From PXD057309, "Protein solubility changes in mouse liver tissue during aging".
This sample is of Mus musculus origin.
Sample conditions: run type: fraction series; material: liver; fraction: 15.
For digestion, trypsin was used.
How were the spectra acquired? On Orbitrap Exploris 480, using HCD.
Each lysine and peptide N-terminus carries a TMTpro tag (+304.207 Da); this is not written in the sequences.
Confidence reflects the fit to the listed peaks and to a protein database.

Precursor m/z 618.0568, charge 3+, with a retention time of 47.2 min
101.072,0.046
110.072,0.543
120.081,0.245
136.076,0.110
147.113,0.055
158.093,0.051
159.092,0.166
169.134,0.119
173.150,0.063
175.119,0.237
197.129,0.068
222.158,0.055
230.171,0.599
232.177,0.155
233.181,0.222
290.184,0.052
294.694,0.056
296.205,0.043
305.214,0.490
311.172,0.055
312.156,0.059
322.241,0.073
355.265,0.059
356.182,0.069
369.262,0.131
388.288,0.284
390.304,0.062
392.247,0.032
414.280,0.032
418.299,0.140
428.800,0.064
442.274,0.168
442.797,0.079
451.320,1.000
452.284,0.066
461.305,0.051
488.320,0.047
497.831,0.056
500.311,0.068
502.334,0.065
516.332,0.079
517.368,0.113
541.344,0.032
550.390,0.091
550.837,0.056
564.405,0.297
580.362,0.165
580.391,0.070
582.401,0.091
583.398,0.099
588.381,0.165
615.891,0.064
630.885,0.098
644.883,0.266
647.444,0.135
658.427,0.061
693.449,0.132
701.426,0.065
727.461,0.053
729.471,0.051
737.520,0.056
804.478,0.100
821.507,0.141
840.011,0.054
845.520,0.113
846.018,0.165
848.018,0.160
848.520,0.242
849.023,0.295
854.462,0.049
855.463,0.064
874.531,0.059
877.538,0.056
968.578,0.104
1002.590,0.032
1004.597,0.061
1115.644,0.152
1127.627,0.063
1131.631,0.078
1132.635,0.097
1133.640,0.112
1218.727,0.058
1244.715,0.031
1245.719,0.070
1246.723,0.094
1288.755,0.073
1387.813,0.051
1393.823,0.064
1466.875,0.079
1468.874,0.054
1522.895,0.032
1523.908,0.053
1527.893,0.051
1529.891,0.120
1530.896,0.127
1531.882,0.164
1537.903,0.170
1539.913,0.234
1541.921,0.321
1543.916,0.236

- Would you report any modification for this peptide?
  No, none to report.

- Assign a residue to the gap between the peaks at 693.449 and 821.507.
  Taking the difference yields 128.058, in agreement with glutamine (Q), residue mass 128.059.

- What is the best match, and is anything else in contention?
  KFFQEIK (99%)

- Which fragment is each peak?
  101.07 -> immonium Q, 120.08 -> immonium F, 305.21 -> whole tag, 369.26 -> b1(2+), 442.80 -> b2(2+), 451.32 -> y1, 516.33 -> b3(2+), 564.41 -> y2, 580.36 -> b4(2+), 644.88 -> b5(2+), 693.45 -> y3, 701.43 -> b6(2+), 737.52 -> b1, 804.48 -> y4-17, 821.51 -> y4, 968.58 -> y5, 1115.64 -> y6, 1288.76 -> b5